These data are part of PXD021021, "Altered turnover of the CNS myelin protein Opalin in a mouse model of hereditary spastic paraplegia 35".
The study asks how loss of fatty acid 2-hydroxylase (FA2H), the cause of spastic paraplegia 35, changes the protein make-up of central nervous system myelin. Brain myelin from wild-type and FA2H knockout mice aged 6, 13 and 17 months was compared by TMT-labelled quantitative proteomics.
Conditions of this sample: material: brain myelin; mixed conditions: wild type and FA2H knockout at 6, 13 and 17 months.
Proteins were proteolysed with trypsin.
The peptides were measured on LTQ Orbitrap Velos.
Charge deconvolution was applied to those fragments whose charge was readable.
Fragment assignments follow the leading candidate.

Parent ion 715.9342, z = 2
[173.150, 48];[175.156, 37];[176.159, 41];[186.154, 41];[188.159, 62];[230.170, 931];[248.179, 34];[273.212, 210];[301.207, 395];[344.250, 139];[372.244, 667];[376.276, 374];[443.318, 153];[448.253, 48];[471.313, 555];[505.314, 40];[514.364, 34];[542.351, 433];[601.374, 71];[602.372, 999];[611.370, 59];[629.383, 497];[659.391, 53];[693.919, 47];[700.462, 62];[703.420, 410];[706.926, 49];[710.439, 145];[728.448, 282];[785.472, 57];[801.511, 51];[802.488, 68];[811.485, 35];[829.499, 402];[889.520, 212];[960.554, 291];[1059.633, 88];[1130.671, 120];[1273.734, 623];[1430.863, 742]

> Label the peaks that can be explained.
376.276 = y1, 505.314 = y2, 602.372 = y3, 703.420 = y4, 802.488 = y5, 889.520 = y6, 960.554 = y7, 1059.633 = y8, 1130.671 = y9, 301.207 = b1, 372.244 = b2, 471.313 = b3, 542.351 = b4, 629.383 = b5, 728.448 = b6, 829.499 = b7, 611.370 = b5-H2O, 710.439 = b6-H2O, 811.485 = b7-H2O, 273.212 = a1, 344.250 = a2, 443.318 = a3, 706.926 = prec-H2O²⁺, 1430.863 = prec, 230.170 = intact tag

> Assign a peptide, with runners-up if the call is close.
[TMT6plex]-AAVASVTPEK[TMT6plex] (confident, 99%)

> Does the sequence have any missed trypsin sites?
There are none.

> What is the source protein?
Rho guanine nucleotide exchange factor 2 (Arhgef2, Q60875), residues 789 to 798.

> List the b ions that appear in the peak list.
b1, b2, b3, b4, b5, b6 and b7.

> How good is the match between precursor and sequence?
A theoretical m/z of 715.9346 puts the error at -0.5 ppm.